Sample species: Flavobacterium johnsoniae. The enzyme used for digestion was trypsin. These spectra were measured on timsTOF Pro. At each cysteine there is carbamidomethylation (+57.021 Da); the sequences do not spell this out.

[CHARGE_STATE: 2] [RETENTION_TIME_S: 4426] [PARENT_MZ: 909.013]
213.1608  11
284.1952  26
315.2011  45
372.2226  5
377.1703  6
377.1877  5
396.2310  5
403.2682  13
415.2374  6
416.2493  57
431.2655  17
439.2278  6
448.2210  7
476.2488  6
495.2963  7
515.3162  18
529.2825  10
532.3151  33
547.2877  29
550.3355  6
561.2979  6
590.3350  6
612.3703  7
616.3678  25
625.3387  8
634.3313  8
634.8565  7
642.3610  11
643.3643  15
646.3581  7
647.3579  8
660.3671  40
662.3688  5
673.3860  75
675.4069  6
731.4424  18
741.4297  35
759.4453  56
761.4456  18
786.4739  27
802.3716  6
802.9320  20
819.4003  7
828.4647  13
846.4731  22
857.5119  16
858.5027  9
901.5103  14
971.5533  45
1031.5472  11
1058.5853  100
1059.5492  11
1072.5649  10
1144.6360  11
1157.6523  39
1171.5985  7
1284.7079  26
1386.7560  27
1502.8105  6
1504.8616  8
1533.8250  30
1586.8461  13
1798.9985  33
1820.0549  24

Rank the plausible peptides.
- LVAFTQVSNALGTVTPAK: very strong

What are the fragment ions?
213.1608 [b2], 284.1952 [b3], 315.2011 [y3], 403.2682 [a4], 416.2493 [y4], 431.2655 [b4], 448.2210 [internal AFTQ], 476.2488 [internal FTQV], 515.3162 [y5], 532.3151 [b5], 616.3678 [y6], 634.8565 [y13-NH3(2+)], 642.3610 [b6-H2O], 643.3643 [y13(2+)], 660.3671 [b6], 673.3860 [y7], 731.4424 [a7], 741.4297 [b7-H2O], 759.4453 [b7], 786.4739 [y8], 802.9320 [y16(2+)], 828.4647 [b8-H2O], 846.4731 [b8], 857.5119 [y9], 971.5533 [y10], 1031.5472 [b10], 1058.5853 [y11], 1144.6360 [b11], 1157.6523 [y12], 1284.7079 [b13-H2O], 1386.7560 [y14], 1502.8105 [b15], 1533.8250 [y15], 1586.8461 [y16-H2O]

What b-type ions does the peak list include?
b2, b3, b4, b5, b6, b7, b8, b10, b11 and b15.

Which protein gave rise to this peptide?
cysteine desulfurase (BKM63_22535, A0A1J7BLW2), residues 405 to 422 (shared; other genes: 1).

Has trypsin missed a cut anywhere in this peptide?
Missed cleavages: none.